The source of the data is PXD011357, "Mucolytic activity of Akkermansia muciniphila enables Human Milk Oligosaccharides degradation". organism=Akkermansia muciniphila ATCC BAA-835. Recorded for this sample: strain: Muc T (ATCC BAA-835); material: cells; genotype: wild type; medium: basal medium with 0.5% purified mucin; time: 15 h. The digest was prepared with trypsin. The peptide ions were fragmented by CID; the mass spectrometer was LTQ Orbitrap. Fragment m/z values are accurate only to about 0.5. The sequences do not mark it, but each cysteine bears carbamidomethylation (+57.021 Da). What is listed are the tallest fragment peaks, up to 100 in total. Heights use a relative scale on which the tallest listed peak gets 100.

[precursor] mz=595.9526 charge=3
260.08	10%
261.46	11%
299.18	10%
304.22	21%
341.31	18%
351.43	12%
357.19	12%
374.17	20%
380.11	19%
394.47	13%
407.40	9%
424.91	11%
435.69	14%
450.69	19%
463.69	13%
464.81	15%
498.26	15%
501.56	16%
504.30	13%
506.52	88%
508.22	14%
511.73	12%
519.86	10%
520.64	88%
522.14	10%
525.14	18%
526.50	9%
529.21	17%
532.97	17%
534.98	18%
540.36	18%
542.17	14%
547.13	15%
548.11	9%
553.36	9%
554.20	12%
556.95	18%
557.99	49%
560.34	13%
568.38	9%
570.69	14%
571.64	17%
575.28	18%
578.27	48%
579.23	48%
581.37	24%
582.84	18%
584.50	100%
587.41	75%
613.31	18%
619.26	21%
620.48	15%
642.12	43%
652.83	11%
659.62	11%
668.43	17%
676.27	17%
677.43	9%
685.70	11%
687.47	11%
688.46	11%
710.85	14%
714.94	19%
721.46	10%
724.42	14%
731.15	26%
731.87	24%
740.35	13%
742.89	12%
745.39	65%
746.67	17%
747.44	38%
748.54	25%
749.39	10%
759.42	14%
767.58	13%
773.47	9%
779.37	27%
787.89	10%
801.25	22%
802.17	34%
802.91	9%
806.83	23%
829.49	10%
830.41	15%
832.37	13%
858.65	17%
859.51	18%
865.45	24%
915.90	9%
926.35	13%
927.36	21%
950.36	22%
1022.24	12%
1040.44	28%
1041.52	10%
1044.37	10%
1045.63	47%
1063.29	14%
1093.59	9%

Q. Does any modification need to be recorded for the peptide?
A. No, none to report.

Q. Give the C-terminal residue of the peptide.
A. Arginine (R)

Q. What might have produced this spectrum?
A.
1) DPQYHIDGIQDSLER | 0.98

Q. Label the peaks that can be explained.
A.
y2 +ER	304.22
y5 +DSL	619.26
y6 +Q	747.44
y14 3+	557.99
b3 +DPQ	341.31
b8	926.35
b9 2+ +I	520.64
b10 2+ +Q	584.50
y4 or b4	504.30
y11 2+ or b11 2+	642.12

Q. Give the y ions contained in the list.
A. y2, y5, y6 and y14.